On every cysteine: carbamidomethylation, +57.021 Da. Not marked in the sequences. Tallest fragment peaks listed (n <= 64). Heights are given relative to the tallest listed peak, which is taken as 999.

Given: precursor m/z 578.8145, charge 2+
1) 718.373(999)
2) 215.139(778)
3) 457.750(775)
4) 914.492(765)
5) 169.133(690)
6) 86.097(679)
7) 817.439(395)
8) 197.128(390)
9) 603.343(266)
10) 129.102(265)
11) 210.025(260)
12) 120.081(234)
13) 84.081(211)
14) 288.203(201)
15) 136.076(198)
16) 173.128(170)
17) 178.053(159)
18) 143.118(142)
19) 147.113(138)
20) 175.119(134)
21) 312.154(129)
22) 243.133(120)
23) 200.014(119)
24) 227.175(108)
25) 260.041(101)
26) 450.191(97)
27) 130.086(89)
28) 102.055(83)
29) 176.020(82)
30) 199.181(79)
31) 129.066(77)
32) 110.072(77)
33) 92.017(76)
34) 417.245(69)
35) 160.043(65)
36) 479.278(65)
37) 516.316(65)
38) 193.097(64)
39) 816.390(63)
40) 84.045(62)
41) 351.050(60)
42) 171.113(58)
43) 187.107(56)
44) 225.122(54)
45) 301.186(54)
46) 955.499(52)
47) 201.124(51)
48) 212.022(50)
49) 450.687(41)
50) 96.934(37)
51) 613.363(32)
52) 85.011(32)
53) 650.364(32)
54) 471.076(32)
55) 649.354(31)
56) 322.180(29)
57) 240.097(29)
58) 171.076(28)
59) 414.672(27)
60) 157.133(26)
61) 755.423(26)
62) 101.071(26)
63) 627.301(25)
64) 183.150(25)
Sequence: EIPVDSVEIR
Confidence: very strong
PTMs: none; Precursor mass error: +0.8 ppm; Intensity explained: 64%; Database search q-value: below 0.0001; Protein: Eukaryotic translation initiation factor 3 subunit B (eIF3b, Q0E940); Protein's organism: Drosophila melanogaster; Observed mass: 1155.614 Da
Ions assigned:
m/z 84.045: E-H2O immonium
m/z 86.097: L/I immonium
m/z 102.055: a1
m/z 169.133: internal-PV-CO
m/z 175.119: y1
m/z 187.107: internal-SV
m/z 197.128: internal-PV
m/z 215.139: a2
m/z 225.122: b2-H2O
m/z 243.133: b2
m/z 288.203: y2
m/z 312.154: internal-PVD
m/z 417.245: y3
m/z 457.750: y8^2+
m/z 516.316: y4
m/z 603.343: y5
m/z 627.301: internal-PVDSVE
m/z 718.373: y6
m/z 817.439: y7
m/z 914.492: y8

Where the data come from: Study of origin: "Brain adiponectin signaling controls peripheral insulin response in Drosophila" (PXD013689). Organism(s): Drosophila melanogaster. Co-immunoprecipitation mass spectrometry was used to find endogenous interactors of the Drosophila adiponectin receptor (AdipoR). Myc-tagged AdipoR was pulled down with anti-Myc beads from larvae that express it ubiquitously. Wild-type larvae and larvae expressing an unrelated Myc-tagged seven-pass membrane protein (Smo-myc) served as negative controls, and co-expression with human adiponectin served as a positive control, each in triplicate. Recorded for this sample: material: whole larvae lysate; extract: anti-Myc immunoprecipitation. Cleaved with trypsin. Spectra from Q Exactive.